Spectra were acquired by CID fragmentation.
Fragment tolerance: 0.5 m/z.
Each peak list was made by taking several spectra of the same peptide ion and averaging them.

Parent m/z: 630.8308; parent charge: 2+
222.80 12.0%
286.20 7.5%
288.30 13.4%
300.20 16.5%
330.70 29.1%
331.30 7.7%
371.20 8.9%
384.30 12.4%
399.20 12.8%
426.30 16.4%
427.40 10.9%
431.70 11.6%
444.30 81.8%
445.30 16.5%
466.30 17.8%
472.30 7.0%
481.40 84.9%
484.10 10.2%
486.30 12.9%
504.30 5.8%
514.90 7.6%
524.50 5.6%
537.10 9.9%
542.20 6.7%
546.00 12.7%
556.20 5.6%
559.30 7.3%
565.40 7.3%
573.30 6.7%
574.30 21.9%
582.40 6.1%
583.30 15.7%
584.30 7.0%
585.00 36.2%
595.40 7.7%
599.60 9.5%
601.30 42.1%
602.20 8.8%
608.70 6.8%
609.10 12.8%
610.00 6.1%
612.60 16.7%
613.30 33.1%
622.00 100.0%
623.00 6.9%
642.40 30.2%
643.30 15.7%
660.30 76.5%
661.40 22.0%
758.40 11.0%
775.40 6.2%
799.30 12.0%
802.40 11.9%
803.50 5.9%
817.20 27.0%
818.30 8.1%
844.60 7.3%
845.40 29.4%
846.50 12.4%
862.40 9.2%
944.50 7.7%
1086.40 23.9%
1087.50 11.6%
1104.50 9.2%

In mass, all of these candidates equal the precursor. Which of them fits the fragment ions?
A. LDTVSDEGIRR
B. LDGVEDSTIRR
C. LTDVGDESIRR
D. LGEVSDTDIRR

Candidate D. Matching the b and y ions to the spectrum gives 6 for A, 6 for B, 11 for C and 17 for D.

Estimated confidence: firm, 99%
Peaks accounted for:
622.00,precursor-H2O 2+
481.40,y8 2+
444.30,y3
660.30,y5
601.30,b6
845.40,y7-NH3
330.70,y5 2+
817.20,b8
1086.40,b10
661.40,y5 13C
574.30,y10 2+
300.20,b3
445.30,y3 13C
426.30,y3-H2O
583.30,b6-H2O
486.30,b5
399.20,b4
546.00,y9 2+
846.50,y7-NH3 13C
799.30,b8-H2O
1087.50,b10 13C
431.70,y7 2+
758.40,y6-NH3
862.40,y7
371.20,a4
602.20,b6 13C
818.30,b8 13C
944.50,y8-NH3
331.30,y2
844.60,y7-H2O
559.30,y4
565.40,y10-H2O 2+
472.30,y8-H2O 2+
584.30,b6-H2O 13C
542.20,y4-NH3
573.30,a6
775.40,y6